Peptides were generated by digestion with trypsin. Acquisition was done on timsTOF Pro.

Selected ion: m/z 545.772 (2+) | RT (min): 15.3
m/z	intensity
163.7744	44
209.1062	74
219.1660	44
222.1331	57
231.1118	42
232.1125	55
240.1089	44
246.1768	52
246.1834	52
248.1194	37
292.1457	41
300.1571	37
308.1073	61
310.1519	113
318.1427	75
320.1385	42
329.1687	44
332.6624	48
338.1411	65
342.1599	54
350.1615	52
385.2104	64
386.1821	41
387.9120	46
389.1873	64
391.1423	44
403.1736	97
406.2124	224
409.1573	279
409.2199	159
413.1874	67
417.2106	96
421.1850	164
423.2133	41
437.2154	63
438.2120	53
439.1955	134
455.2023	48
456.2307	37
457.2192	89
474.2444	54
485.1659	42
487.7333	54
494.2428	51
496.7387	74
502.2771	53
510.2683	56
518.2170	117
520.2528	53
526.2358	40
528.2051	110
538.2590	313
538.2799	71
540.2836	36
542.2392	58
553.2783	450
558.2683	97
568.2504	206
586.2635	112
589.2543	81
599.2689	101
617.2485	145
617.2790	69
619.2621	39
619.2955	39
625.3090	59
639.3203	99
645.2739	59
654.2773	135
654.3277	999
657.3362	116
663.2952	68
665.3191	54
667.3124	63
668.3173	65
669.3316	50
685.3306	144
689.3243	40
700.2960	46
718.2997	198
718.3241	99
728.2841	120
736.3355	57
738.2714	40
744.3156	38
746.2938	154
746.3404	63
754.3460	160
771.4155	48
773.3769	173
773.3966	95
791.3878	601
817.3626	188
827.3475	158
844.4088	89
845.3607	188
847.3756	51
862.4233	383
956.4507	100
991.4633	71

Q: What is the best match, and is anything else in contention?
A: VEAHTFC[+57.0215]VK
Estimated probability: 99%

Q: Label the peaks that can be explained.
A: 246.18 -> y2+; 300.16 -> b3+; 310.15 -> int AHT; 386.18 -> int HTF; 389.19 -> y3-NH3+; 391.14 -> int TFC[+57.0215]-H2O; 406.21 -> y3+; 409.16 -> int TFC[+57.0215]; 409.22 -> a4+; 437.22 -> b4+; 439.20 -> int EAHT; 457.22 -> int AHTF; 510.27 -> a5+; 520.25 -> b5-H2O+; 538.26 -> b5+; 553.28 -> y4+; 654.33 -> y5+; 657.34 -> a6+; 667.31 -> b6-H2O+; 685.33 -> b6+; 773.38 -> y6-H2O+; 791.39 -> y6+; 817.36 -> a7+; 827.35 -> b7-H2O+; 844.41 -> y7-H2O+; 845.36 -> b7+; 862.42 -> y7+; 991.46 -> y8+

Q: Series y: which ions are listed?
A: y2, y3, y4, y5, y6, y7 and y8.

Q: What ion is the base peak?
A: The peak at m/z 654.3277 belongs to y5+, i.e. the last 5 residues (TFCVK), charge 1+.

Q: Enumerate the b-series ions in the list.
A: b3, b4, b5, b6 and b7.

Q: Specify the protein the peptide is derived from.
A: Complement component 6, duplicate 2 (LOC116034818, A0A8D0DE00, Sander lucioperca), residues 923 to 931.